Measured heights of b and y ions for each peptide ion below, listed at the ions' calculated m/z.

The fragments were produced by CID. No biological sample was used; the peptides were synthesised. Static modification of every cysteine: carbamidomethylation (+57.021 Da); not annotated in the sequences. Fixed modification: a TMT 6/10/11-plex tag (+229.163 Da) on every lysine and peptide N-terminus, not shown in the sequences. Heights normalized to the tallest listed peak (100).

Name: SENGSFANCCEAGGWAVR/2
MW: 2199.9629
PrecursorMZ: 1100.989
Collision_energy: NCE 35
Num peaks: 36
345.224 4 y3
446.245 9 b2
531.304 4 y4
560.288 17 b3
583.247 2 y10++
588.325 6 y5
617.309 11 b4
640.269 2 y11++
645.347 13 y6
675.788 9 y12++
704.341 17 b5
716.384 34 y7
749.322 2 y13++
821.348 4 y15++
845.426 11 y8
851.410 26 b6
922.447 32 b7
942.891 6 y17++
1005.457 19 y9
1036.490 100 b8
1165.488 15 y10
1196.520 13 b9
1279.531 23 y11
1350.568 28 y12
1356.551 8 b10
1485.594 23 b11
1497.636 13 y13
1556.631 11 b12
1584.668 9 y14
1613.652 4 b13
1641.690 9 y15
1670.674 11 b14
1755.733 17 y16
1856.753 6 b15
1884.775 8 y17
1927.790 4 b16

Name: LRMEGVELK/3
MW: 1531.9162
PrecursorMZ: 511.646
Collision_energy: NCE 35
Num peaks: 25
245.184 2 y2++
250.181 17 b2++
315.702 6 b3++
343.254 5 b1
359.239 2 y4++
376.276 84 y1
380.223 73 b4++
408.734 20 b5++
458.268 23 b6++
489.360 100 y2
499.355 5 b2
522.789 84 b7++
579.331 20 b8++
595.842 4 y8++
618.402 62 y3
630.396 2 b3
717.471 10 y4
759.438 5 b4
774.492 38 y5
816.460 5 b5
903.535 4 y6
915.528 7 b6
1034.575 4 y7
1044.571 12 b7
1157.655 5 b8

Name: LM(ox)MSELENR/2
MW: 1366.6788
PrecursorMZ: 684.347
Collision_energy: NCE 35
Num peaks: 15
289.162 100 y2
343.254 31 b1
418.204 4 y3
490.290 10 b2
531.289 73 y4
621.330 13 b3
660.331 5 y5
708.362 5 b4
747.363 13 y6
837.405 50 b5
878.404 16 y7
950.489 18 b6
1025.439 20 y8
1079.531 90 b7
1193.574 13 b8

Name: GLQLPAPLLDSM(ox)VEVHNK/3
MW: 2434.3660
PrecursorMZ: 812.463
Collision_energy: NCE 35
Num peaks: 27
314.192 15 y3++
376.276 62 y1
400.276 15 b2
428.248 15 y5++
477.782 8 y6++
490.319 69 y2
528.334 46 b3
594.816 31 y8++
627.378 85 y3
641.418 100 b4
652.329 15 y9++
708.871 8 y10++
726.446 46 y4
738.471 23 b5
765.413 23 y11++
855.489 46 y5
897.985 46 y14++
954.557 38 y6
973.535 46 b16++
1018.556 8 y16++
1019.645 38 b8
1030.556 31 b17++
1075.098 15 y17++
1132.729 23 b9
1188.624 8 y8
1247.756 46 b10
1334.788 8 b11

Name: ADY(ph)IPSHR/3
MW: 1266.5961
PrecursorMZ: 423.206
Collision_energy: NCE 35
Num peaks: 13
156.593 3 y2++
175.119 8 y1
248.635 72 y4++
301.207 2 b1
305.177 2 y5++
312.178 10 y2
399.210 26 y3
416.234 12 b2
484.205 2 y7++
496.263 100 y4
547.250 3 b7++
659.264 68 b3
772.348 42 b4